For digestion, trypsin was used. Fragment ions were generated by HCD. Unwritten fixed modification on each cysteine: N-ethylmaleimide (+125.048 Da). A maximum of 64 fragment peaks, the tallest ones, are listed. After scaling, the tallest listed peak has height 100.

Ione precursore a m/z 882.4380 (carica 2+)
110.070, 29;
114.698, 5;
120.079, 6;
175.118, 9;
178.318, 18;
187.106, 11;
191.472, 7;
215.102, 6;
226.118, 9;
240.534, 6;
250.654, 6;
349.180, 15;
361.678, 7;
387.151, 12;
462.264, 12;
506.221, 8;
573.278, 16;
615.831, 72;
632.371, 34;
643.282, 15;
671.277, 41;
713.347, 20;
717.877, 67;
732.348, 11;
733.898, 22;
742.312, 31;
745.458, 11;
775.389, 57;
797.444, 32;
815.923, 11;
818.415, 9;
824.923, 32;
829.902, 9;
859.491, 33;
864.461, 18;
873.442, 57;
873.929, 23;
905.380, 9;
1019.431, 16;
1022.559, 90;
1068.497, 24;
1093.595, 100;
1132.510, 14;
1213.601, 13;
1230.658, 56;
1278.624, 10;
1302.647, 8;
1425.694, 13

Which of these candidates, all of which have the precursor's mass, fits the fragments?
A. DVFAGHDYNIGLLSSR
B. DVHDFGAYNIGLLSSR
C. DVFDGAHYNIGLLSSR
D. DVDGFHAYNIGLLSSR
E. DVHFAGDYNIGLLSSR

D, DVDGFHAYNIGLLSSR.

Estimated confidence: very strong
What each peak is: 110.070 imm H, 120.079 imm F, 175.118 y1, 187.106 a2, 215.102 b2, 349.180 y3, 387.151 b4, 462.264 y4, 615.831 y11++, 632.371 y6, 643.282 a6, 671.277 b6, 717.877 y13++, 742.312 b7, 745.458 y7, 775.389 y14++, 815.923 y15-H2O++, 824.923 y15++, 859.491 y8, 873.442 p-H2O++, 873.929 p-NH3++, 905.380 b8, 1019.431 b9, 1022.559 y9, 1093.595 y10, 1132.510 b10, 1230.658 y11